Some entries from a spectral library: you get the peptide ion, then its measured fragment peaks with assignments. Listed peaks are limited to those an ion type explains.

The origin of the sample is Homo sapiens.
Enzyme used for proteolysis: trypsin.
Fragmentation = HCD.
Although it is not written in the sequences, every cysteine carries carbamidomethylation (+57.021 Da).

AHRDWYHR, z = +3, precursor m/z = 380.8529
<peaks>
110.072	1.000 = imm(H)
112.087	0.105 = imm(R-NH3)
136.075	0.306 = imm(Y)
156.593	0.104 = y2²⁺
158.092	0.111 = y1-NH3
159.091	0.238 = imm(W)
175.119	0.902 = y1
181.108	0.075 = a2
209.104	0.133 = b2
240.619	0.115 = b4²⁺
294.166	0.070 = y2-H2O
295.150	0.058 = y2-NH3
312.178	0.403 = y2
322.651	0.080 = y4-NH3²⁺
357.174	0.619 = y7³⁺
458.216	0.105 = y3-NH3
466.727	0.293 = y6²⁺
475.242	0.257 = y3
480.231	0.220 = b4
535.257	0.353 = y7²⁺
661.318	0.151 = y4
758.335	0.111 = y5-H2O
776.345	0.077 = y5
</peaks>
ID confidence: 0.99

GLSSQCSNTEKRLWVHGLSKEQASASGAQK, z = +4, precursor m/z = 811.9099
<peaks>
101.071	0.146 = imm(Q)
110.071	0.165 = imm(H)
129.102	0.331 = y1-H2O
130.086	0.112 = y1-NH3
143.118	1.000 = a2
147.113	0.193 = y1
171.113	0.454 = b2
216.098	0.078 = SQ internal
240.133	0.127 = b3-H2O
258.144	0.249 = b3
275.170	0.119 = y2
327.165	0.087 = b4-H2O
490.260	0.198 = y5
561.299	0.107 = y6
648.332	0.296 = y7
681.355	0.112 = y14²⁺
719.367	0.312 = y8
727.733	0.086 = y20³⁺
747.624	0.147 = y27⁴⁺
747.874	0.094 = y27⁴⁺+i
749.884	0.139 = y15²⁺
769.387	0.310 = y28⁴⁺
769.631	0.460 = y28⁴⁺+i
769.882	0.425 = y28⁴⁺+2i
799.416	0.117 = y16²⁺
830.404	0.086 = y9-NH3
847.426	0.158 = y9
871.456	0.210 = y24³⁺
924.800	0.458 = y25³⁺
942.461	0.127 = b16²⁺
967.490	0.143 = y26³⁺
976.470	0.157 = y10
1025.512	0.380 = y28³⁺
</peaks>
ID confidence: 0.99

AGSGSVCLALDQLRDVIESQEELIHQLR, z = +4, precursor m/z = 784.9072
<peaks>
101.071	0.249 = a2
129.066	0.247 = b2
133.044	0.185 = imm(C(cam))
175.119	0.524 = y1
216.097	0.121 = b3
255.108	0.122 = b4-H2O
277.163	0.268 = y4²⁺
288.203	0.253 = y2
300.155	0.130 = ALD internal
342.140	0.180 = b5-H2O
345.157	0.330 = CLA internal
416.259	0.441 = y3
553.319	1.000 = y4
666.406	0.583 = y5
706.348	0.332 = b14-NH3²⁺
779.481	0.305 = y6
802.431	0.714 = y20³⁺
840.121	0.271 = y21³⁺
840.453	0.665 = y21³⁺+i
893.475	0.632 = y22³⁺
926.493	0.275 = y23³⁺
1037.562	0.297 = y8
1111.082	0.194 = y18²⁺
1203.128	0.314 = y20²⁺
1252.647	0.311 = y10
1381.689	0.217 = y11
</peaks>
ID confidence: 0.99

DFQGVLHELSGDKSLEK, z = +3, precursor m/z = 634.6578
<peaks>
101.071	0.243 = imm(Q)
102.055	0.101 = imm(E)
110.072	0.281 = imm(H)
120.081	0.948 = imm(F)
129.102	0.378 = y1-H2O
130.086	0.152 = y1-NH3
147.113	0.239 = y1
173.128	0.123 = LS-CO internal
201.124	0.154 = LS internal
235.108	1.000 = a2
245.094	0.060 = b2-H2O
251.150	0.067 = LH internal
258.145	0.136 = y2-H2O
263.102	0.169 = b2
432.224	0.060 = y8²⁺
476.266	0.086 = y4
604.365	0.082 = y5
621.820	0.178 = y11²⁺
678.360	0.179 = y12²⁺
747.394	0.063 = y14-H2O²⁺
756.407	0.365 = y14²⁺
776.414	0.081 = y7
811.430	0.068 = y15-H2O²⁺
811.925	0.326 = y15-NH3²⁺
820.430	0.073 = y15²⁺
863.447	0.177 = y8
976.536	0.127 = y9
1105.570	0.137 = y10
</peaks>
ID confidence: 0.99

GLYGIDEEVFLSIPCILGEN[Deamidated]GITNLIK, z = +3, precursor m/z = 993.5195
<peaks>
120.081	0.214 = imm(F)
129.102	0.059 = y1-H2O
130.086	0.061 = y1-NH3
136.075	0.332 = imm(Y)
143.118	0.074 = a2
147.113	0.200 = y1
171.113	0.059 = b2
230.095	0.309 = PC-CO internal
258.090	0.900 = PC internal
260.196	0.087 = y2
329.182	0.062 = ITN internal
371.175	0.778 = IPC internal
373.281	0.100 = y3
391.198	0.071 = b4
484.259	0.318 = IPCI internal
487.323	0.210 = y4
504.279	0.103 = b5
588.370	0.240 = y5
670.321	0.177 = PCILGE internal
758.478	0.517 = y7
771.911	0.625 = y14²⁺
859.389	0.062 = b8-H2O
873.508	0.565 = y8
976.458	0.218 = b9
1002.549	0.164 = y9
1059.565	1.000 = y10
1123.516	0.155 = b10
1172.648	0.526 = y11
1285.730	0.102 = y12
1418.705	0.063 = b13-H2O
1542.823	0.315 = y14
</peaks>
ID confidence: 0.99

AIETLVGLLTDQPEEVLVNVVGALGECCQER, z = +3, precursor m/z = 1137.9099
<peaks>
157.134	0.051 = a2
175.119	0.161 = y1
185.129	0.049 = b2
186.123	0.028 = VN-CO internal
213.161	0.044 = LV internal
214.119	0.054 = VN internal
304.164	0.034 = y2
313.187	0.052 = VNV internal
314.174	0.028 = b3
327.205	0.047 = LVN internal
356.147	0.136 = PEE internal
397.209	0.135 = b4-H2O
415.220	0.137 = b4
432.224	0.030 = y3
455.215	0.058 = PEEV internal
500.309	0.051 = a5
510.292	0.244 = b5-H2O
528.305	0.163 = b5
568.300	0.046 = PEEVL internal
592.255	0.115 = y4
609.359	0.061 = b6-H2O
627.372	0.142 = b6
666.383	0.042 = b7-H2O
684.392	0.128 = b7
752.288	0.160 = y5
779.468	0.156 = b8-H2O
797.478	0.246 = b8
881.334	0.180 = y6
910.566	0.131 = b9
938.344	1.000 = y7
1051.439	0.191 = y8
1122.470	0.153 = y9
1162.469	0.045 = y10-NH3
1179.480	0.712 = y10
1278.554	0.339 = y11
1377.627	0.038 = y12
1491.690	0.122 = y13
</peaks>
ID confidence: 0.99